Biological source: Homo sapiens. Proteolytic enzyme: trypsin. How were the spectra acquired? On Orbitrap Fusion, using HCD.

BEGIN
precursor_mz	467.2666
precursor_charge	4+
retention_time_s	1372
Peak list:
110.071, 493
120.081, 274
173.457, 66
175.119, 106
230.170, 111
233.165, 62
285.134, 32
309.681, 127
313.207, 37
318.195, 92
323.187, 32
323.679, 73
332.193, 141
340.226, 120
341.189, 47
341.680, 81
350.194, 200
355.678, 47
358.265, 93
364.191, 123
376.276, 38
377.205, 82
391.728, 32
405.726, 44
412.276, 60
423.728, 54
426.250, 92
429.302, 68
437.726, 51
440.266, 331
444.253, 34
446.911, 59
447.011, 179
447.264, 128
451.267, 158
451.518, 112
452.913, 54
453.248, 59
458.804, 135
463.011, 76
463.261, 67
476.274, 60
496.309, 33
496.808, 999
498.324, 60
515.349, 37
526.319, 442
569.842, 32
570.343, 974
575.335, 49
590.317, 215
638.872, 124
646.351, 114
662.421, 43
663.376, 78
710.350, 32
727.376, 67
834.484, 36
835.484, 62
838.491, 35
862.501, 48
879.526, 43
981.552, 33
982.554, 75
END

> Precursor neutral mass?
That works out to 1865.037 Da: (m/z − 1.00728) × 4.

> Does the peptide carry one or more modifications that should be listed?
Yes, it bears a TMT 6/10/11-plex tag on the N-terminus, oxidation on M1 and a TMT 6/10/11-plex tag on K10.

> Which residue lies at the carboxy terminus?
Arginine, i.e. R.

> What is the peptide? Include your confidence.
[TMT6plex]-M[Oxidation]VNHFIAEFK[TMT6plex]R (confidence 0.99)

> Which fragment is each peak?
immonium H (110.071); immonium F (120.081); y1 (175.119); whole tag (230.170); internal HF (285.134); y3++ (340.226); b4-NH3++ (355.678); b4++ (364.191); b1 (377.205); b2-CH4SO (412.276); y8+++ (426.250); b5++ (437.726); y5++ (440.266); precursor-CH4SO++++ (451.267); precursor-CH4SO++++ iso1 (451.518); precursor-NH3++++ (463.011); precursor-NH3++++ iso1 (463.261); b2 (476.274); y6++ (496.808); y2-NH3 (515.349); b3-CH4SO (526.319); y7++ (570.343); b3 (590.317); y8++ (638.872); y3-NH3 (662.421); b4-CH4SO (663.376); b4-NH3 (710.350); b4 (727.376); y5-NH3 (862.501); y5 (879.526)

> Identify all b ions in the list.
b1, b2, b3, b4 and b5.

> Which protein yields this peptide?
Heat shock cognate 71 kDa protein (HSPA8, P11142), residues 237 to 247.

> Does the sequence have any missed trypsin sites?
1 left uncut: after K10.